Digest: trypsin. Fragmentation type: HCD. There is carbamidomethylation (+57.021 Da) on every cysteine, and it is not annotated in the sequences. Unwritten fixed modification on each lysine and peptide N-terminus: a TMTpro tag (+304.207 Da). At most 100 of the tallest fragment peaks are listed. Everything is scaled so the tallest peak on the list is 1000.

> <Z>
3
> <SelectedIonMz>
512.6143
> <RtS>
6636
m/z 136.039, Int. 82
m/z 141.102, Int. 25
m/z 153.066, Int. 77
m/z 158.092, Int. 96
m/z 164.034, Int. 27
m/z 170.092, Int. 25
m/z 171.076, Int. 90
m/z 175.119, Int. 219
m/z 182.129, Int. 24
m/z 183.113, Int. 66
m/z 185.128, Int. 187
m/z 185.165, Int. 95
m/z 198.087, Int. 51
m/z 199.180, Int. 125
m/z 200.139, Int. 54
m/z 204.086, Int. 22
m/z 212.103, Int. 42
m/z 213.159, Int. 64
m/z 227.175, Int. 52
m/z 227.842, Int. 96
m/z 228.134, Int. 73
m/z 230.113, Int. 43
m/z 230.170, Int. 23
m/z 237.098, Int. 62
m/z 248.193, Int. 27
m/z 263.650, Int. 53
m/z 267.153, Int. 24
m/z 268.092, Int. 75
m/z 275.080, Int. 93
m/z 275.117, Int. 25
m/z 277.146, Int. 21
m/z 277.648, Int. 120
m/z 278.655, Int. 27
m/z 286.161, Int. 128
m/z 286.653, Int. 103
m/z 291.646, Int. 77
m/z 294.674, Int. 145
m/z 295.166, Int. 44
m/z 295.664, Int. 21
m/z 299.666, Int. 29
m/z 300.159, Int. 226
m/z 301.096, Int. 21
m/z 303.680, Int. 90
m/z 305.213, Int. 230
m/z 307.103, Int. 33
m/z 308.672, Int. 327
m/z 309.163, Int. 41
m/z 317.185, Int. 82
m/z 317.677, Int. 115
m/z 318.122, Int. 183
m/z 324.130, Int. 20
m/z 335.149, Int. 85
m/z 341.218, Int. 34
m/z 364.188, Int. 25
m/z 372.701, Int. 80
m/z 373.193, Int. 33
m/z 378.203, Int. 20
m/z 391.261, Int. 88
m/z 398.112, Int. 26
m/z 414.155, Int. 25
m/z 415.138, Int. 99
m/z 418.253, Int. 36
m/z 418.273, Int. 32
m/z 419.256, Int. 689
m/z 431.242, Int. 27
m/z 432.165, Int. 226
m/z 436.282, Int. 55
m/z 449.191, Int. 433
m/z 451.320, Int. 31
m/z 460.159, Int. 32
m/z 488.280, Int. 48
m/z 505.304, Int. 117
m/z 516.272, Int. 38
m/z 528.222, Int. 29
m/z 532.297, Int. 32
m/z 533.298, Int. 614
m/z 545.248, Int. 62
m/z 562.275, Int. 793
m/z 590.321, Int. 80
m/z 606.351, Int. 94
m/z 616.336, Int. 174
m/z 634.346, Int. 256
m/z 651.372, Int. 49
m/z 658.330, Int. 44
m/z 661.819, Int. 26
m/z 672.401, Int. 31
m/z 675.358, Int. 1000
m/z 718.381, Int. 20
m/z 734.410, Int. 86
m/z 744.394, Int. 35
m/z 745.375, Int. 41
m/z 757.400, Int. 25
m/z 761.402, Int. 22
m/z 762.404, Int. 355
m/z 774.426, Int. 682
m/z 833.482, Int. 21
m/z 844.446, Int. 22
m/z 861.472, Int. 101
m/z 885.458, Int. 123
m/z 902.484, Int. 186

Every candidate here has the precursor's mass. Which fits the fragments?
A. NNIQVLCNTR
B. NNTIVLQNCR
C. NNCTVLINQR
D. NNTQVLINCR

NNTQVLINCR, candidate D.

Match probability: 99%
Peak assignments:
158.092 y1-NH3
175.119 y1
185.165 internal VL-CO
199.180 internal LI-CO
200.139 internal QV-CO
212.103 internal TQ-H2O
213.159 internal VL
227.175 internal LI
228.134 internal QV
230.113 internal TQ
275.080 internal NC
305.213 intact tag
318.122 y2-NH3
335.149 y2
341.218 internal QVL
373.193 y9 3+
391.261 a1
419.256 b1
432.165 y3-NH3
449.191 y3
505.304 a2
516.272 b2-NH3
533.298 b2
545.248 y4-NH3
562.275 y4
606.351 a3
616.336 b3-H2O
634.346 b3
658.330 y5-NH3
675.358 y5
734.410 a4
744.394 b4-H2O
745.375 b4-NH3
757.400 y6-NH3
762.404 b4
774.426 y6
833.482 a5
844.446 b5-NH3
861.472 b5
885.458 y7-NH3
902.484 y7